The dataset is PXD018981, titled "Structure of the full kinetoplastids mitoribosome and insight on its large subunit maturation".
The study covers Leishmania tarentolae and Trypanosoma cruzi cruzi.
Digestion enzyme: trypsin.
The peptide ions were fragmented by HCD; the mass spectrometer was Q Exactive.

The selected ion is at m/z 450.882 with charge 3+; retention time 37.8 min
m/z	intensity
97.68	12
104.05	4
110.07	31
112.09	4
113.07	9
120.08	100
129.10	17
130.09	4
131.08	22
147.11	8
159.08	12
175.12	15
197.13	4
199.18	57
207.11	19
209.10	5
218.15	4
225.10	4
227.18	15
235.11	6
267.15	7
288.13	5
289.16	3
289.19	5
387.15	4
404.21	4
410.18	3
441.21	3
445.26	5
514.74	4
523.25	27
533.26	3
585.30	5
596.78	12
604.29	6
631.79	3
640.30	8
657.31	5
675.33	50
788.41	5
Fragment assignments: 175.12 [y1], 289.16 [y2], 445.26 [y3], 523.25 [y8(2+)], 596.78 [y9(2+)], 640.30 [y10(2+)], 159.08 [b2], 657.31 [y5-17], 514.74 [y8-17(2+)], 631.79 [y10-17(2+)], 288.13 [b3-18], 131.08 [a2], 207.11 [internal SF-28], 225.10 [internal SH], 235.11 [internal SF], 110.07 [imm. H], 112.09 [imm. R-17], 120.08 [imm. F]
Rank 1: ASFFSHNDRNR
ID confidence: secure
Mods: none
Formula: C57H83N21O18
Share of listed intensity explained: 55%
Bonds covered: 6 of 10
Protein: [acyl-carrier-protein] S-malonyltransferase (LtaPh_3535100, A0A640KTC9)
Precursor neutral mass: 1349.624 Da